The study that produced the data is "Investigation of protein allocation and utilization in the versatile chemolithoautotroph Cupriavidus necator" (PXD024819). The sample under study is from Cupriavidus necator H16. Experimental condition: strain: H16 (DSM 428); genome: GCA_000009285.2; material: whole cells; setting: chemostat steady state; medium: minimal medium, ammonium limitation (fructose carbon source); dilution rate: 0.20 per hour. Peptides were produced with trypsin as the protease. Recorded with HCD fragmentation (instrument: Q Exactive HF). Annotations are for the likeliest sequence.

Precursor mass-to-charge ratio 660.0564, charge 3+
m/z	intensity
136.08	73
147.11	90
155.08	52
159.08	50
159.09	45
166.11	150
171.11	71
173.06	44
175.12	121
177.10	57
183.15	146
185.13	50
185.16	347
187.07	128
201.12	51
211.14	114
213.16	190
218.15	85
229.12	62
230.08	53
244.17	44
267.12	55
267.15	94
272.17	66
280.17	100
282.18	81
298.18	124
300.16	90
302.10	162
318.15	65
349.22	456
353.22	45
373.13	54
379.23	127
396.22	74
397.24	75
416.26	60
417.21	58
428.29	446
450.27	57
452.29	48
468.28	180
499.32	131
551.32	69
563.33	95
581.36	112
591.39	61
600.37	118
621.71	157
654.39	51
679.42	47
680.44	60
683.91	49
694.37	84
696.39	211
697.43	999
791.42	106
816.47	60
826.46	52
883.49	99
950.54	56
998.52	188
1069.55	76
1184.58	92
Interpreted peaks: 175.12 y(1) +R, 166.11 y(2)++ +R, 280.17 y(4)++ +VE, 816.47 y(7) +SGI, 683.91 y(12)++, 621.71 y(16)+++, 230.08 b(2) +DN, 950.54 b(8), 654.39 precursor-NH3+++
Candidate: DNLLRPLQIVSGIVERR - 90%
PTMs: none; Calculated monoisotopic mass: 1977.1483 Da; Mass error: -0.5 ppm; Matched intensity: 11%; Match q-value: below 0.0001; Protein: Beta sliding clamp (dnaN, Q0KFR7); Location: 9-25; Neutral mass: 1977.147 Da; Order not fixed by the main ion series: L3-R5, P6-Q8, I9-V10, S11-I13, V14-E15